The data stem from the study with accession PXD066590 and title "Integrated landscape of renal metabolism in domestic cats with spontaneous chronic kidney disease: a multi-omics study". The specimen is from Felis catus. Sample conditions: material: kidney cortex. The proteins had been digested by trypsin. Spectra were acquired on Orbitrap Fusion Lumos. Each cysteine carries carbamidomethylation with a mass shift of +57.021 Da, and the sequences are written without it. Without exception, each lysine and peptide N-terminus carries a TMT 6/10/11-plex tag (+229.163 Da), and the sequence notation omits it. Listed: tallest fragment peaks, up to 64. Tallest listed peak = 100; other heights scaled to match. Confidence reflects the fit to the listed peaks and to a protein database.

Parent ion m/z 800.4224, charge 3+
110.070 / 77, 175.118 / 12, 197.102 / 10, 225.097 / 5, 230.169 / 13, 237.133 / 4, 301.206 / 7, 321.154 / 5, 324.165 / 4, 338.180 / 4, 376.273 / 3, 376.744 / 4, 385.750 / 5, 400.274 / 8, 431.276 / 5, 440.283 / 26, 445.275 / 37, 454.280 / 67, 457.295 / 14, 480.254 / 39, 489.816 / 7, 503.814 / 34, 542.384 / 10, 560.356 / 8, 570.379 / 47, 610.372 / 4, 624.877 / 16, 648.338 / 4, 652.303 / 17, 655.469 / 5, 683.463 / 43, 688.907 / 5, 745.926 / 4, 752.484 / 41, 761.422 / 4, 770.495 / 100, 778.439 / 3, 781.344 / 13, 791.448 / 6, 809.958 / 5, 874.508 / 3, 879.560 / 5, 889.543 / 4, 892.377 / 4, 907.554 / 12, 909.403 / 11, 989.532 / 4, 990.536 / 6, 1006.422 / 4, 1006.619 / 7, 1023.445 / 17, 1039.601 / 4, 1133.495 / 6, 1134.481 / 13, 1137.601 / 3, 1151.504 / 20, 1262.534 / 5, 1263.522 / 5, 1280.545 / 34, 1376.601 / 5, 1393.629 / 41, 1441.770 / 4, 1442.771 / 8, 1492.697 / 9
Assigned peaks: b6 = 770.495 | imm H = 110.070 | b7++ = 454.280 | b4 = 570.379 | b5 = 683.463 | y12 = 1393.629 | b6-H2O = 752.484 | y4 = 480.254 | b7-H2O++ = 445.275 | b8++ = 503.814 | y11 = 1280.545 | y10 = 1151.504 | y6 = 652.303 | y9 = 1023.445 | b10++ = 624.877 | b3 = 457.295 | y7 = 781.344 | whole tag = 230.169 | y10-NH3 = 1134.481 | b7 = 907.554 | y1 = 175.118 | y8 = 909.403 | a4 = 542.384 | int. SH-CO = 197.102 | y13 = 1492.697 | b9++ = 560.356 | b2 = 400.274 | b1 = 301.206 | b8 = 1006.619 | y10-H2O = 1133.495 | b11++ = 688.907 | a7 = 879.560 | int. SH = 225.097 | y12-NH3 = 1376.601 | y11-NH3 = 1263.522 | b13++ = 809.958 | y2-NH3 = 321.154 | y11-H2O = 1262.534 | a5 = 655.469 | y9-NH3 = 1006.422 | int. SHV = 324.165 | y8-NH3 = 892.377 | b12++ = 745.926 | y2 = 338.180 | int. HV = 237.133 | b7-H2O = 889.543
Candidates: {"AVGLISHVLEQNQEGDAAYR": "high"}
Chemical formula: C101[13C]4H168N29[15N]O34 | Theoretical neutral mass: 2398.2444 Da | Precursor mass error: +0.4 ppm | Backbone bonds with an ion: 17 of 19 | Protein: AU RNA binding methylglutaconyl-CoA hydratase (AUH, A0ABI7WWN2) | Residues: 250-269 | Organism: Felis catus